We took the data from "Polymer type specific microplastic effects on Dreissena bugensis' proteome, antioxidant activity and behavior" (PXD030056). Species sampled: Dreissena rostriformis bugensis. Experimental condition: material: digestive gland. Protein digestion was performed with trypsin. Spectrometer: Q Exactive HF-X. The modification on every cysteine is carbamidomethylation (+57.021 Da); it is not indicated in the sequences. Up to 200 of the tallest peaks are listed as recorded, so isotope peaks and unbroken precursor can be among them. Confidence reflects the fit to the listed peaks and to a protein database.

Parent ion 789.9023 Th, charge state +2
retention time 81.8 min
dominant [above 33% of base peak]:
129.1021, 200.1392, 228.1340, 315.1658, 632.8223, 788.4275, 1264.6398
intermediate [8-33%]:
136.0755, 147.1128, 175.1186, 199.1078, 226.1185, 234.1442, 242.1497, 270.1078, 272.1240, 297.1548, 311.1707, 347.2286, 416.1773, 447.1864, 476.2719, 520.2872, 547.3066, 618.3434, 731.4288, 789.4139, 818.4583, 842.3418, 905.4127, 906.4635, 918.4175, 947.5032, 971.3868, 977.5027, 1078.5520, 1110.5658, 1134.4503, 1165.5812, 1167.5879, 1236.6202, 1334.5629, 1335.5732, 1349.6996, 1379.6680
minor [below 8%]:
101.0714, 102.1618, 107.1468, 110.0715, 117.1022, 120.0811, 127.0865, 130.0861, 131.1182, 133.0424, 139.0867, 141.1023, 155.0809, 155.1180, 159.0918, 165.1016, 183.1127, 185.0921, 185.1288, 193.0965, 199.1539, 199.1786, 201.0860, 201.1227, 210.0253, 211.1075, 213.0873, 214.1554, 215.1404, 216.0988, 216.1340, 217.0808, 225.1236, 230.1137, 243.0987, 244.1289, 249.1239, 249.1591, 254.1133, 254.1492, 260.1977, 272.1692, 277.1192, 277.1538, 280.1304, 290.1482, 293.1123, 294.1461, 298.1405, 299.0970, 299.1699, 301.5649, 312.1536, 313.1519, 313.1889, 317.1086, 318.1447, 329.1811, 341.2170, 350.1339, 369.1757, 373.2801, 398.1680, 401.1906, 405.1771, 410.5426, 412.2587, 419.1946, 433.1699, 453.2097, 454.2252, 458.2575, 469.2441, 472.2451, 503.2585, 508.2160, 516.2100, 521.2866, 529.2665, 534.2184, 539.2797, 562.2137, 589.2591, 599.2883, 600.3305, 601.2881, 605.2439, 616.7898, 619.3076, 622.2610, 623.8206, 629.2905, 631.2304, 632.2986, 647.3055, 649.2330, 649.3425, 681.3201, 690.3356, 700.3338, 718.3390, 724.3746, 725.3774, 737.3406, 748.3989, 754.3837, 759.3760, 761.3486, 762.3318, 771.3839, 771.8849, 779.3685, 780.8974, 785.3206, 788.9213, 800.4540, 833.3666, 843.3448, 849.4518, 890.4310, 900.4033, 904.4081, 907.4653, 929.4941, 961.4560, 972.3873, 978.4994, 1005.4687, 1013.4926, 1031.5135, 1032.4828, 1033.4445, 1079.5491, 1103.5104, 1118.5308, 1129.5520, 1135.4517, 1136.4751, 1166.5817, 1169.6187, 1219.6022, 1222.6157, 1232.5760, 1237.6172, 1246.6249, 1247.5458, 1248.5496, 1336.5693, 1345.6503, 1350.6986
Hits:
1) AKDPGYESIAAELSK (firm)
Mods: none
Molecular formula: C69H111N17O25
Monoisotopic mass: 1577.7937 Da
Share of listed intensity explained: 52%
Cleavages seen: 14 of 14
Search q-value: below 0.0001
Annotated peaks: [(127.09, "PG-CO internal"), (129.10, "y1-H2O+"), (130.09, "y1-NH3+"), (136.08, "Y immonium"), (147.11, "y1+"), (155.08, "PG internal"), (183.11, "b2-NH3+"), (185.09, "DP-CO internal"), (185.13, "IA internal"), (200.14, "b2+"), (201.09, "AE internal"), (201.12, "SI internal"), (213.09, "DP internal"), (216.13, "y2-H2O+"), (217.08, "ES internal"), (234.14, "y2+"), (244.13, "KD internal"), (254.11, "AAE-H2O internal"), (270.11, "DPG internal"), (272.12, "AAE internal"), (293.11, "YE internal"), (297.15, "b3-H2O+"), (298.14, "b3-NH3+"), (315.17, "b3+"), (318.14, "PGY internal"), (347.23, "y3+"), (350.13, "GYE internal"), (416.18, "b8-NH3++"), (433.17, "DPGY internal"), (447.19, "PGYE internal"), (458.26, "y4-H2O+"), (469.24, "b5+"), (476.27, "y4+"), (534.22, "PGYES internal"), (547.31, "y5+"), (600.33, "y6-H2O+"), (616.79, "b12++"), (618.34, "y6+"), (623.82, "y12-H2O++"), (632.30, "b6+"), (632.82, "y12++"), (647.31, "PGYESI internal"), (690.34, "y13++"), (731.43, "y7+"), (754.38, "y14++"), (761.35, "b7+"), (780.90, "parent-H2O++"), (800.45, "y8-H2O+"), (818.46, "y8+"), (929.49, "y9-H2O+"), (947.50, "y9+"), (961.46, "b9+"), (1110.57, "y10+"), (1167.59, "y11+"), (1232.58, "b12+"), (1246.62, "y12-H2O+"), (1264.64, "y12+"), (1345.65, "b13+"), (1379.67, "y13+")]